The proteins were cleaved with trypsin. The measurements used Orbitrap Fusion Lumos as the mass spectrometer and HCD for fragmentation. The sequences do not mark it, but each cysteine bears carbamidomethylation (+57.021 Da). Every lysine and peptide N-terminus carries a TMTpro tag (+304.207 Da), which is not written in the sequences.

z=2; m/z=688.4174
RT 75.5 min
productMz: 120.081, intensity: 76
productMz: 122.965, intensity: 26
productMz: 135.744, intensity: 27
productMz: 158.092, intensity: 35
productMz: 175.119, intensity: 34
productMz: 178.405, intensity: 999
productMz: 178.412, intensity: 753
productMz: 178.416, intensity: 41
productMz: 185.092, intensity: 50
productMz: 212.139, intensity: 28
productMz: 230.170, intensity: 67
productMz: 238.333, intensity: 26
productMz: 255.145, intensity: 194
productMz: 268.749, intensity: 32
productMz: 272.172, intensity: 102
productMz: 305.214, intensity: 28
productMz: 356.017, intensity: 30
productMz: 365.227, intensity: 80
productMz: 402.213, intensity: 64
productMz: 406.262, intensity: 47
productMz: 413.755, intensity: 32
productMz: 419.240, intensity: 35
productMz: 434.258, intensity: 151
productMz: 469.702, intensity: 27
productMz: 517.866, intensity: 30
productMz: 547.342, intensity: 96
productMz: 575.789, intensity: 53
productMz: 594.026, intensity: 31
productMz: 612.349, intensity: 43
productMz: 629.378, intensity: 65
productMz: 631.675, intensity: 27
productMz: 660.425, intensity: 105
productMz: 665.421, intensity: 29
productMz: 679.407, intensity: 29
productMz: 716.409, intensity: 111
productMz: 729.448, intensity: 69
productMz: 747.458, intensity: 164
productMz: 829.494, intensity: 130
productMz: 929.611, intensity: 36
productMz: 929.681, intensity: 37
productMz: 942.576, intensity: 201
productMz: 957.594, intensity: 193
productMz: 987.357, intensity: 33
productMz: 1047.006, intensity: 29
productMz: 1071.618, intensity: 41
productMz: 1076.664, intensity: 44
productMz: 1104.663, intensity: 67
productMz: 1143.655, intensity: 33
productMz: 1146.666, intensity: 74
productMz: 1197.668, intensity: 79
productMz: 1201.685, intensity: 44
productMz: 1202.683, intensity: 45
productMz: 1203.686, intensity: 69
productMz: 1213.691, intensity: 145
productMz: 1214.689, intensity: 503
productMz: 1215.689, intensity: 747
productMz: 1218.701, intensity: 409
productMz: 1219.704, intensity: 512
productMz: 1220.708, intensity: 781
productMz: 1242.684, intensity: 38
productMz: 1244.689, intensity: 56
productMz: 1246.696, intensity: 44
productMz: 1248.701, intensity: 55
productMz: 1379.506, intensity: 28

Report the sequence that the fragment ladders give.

The precursor ion (m/z 688.4174, charge 2+) has a neutral mass of 1374.820 Da.

Reading from the C-terminal end, the y series starts at water plus a proton (19.018):
y1 175.119: +156.101 = R
y2 272.172: +97.053 = P
y3 419.240: +147.068 = F
y5 629.378: +210.138 = possibly L/I + P
y6 716.409: +87.031 = S
y7 829.494: +113.085 = L/I
y8 942.576: +113.082 = L/I
Whole peptide (MH+) minus the last y ion: 433.25 = E with the terminal +304.21

For the b series, read from the N-terminus and start from a proton (1.007):
b1 434.258: +433.251 = E with the terminal +304.21
b2 547.342: +113.084 = L/I
b3 660.425: +113.083 = L/I
b4 747.458: +87.033 = S
b6 957.594: +210.136 = possibly L/I + P
b7 1104.663: +147.069 = F
From the last b ion up to MH+ less water: 253.15 = possibly P + R

What the steps support is ELLS{210.136}FPR; they leave the rest open. L = Leu or Ile.

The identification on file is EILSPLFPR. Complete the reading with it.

Gap 210.136 -> PL (210.137)
The whole peptide comes to 1374.820 Da, against 1374.820 measured.

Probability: 99%
Fragment annotation:
  120.081 immonium F
  158.092 y1-NH3
  175.119 y1
  255.145 y2-NH3
  272.172 y2
  305.214 cleaved tag
  402.213 y3-NH3
  406.262 a1
  419.240 y3
  434.258 b1
  547.342 b2
  612.349 y5-NH3
  629.378 y5
  660.425 b3
  679.407 precursor-H2O^2
  716.409 y6
  729.448 b4-H2O
  747.458 b4
  829.494 y7
  942.576 y8
  957.594 b6
  1076.664 a7
  1104.663 b7